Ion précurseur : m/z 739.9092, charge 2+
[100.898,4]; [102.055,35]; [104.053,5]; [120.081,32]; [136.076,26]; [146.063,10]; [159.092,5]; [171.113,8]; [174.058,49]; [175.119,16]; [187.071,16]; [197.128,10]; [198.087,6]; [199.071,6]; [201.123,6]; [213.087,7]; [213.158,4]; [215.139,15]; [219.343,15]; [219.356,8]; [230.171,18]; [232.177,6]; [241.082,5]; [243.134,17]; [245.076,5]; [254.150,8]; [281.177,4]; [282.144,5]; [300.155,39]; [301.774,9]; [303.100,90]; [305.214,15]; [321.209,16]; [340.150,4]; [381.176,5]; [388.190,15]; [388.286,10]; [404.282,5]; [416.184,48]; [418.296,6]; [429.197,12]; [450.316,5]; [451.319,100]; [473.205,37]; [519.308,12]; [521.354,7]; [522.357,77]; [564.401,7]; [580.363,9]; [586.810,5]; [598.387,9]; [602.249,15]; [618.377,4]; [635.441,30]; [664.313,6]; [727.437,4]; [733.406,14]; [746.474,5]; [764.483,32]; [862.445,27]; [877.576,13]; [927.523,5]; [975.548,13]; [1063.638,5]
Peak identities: 451.319 -> y1 +K(tmtpro) | 522.357 -> y2 +A | 635.441 -> y3 +I | 764.483 -> y4 +E | 1063.638 -> y7 +GEI | 174.058 -> b1 +(ac)-M | 303.100 -> b2 +E | 416.184 -> b3 +I | 473.205 -> b4 +G | 602.249 -> b5 +E | 746.474 -> y4-18 | 146.063 -> a1 | 388.190 -> a3 | 171.113 -> internal-IG | 187.071 -> internal-GE | 215.139 -> internal-EI-28 | 243.134 -> internal-EI | 282.144 -> internal-EIG-18 | 300.155 -> internal-EIG | 429.197 -> internal-EIGE | 102.055 -> imm(E) | 104.053 -> imm(M) | 305.214 -> tag ion
Suggested sequence: (ac)-MEIGEIEIAK(tmtpro) [confident, 99%]
Mass error: +1.1 ppm | Matched intensity: 64% | Backbone bonds with an ion: 9 of 9 | Residues whose order the peaks leave open: none

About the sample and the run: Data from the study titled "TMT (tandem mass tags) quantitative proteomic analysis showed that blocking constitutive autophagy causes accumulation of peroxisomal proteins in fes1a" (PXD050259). The sample originates from Arabidopsis thaliana. Sample details: material: seedlings; medium: MS solid medium. Protease: trypsin. Tandem mass spectra were obtained on Q Exactive HF by means of HCD fragmentation.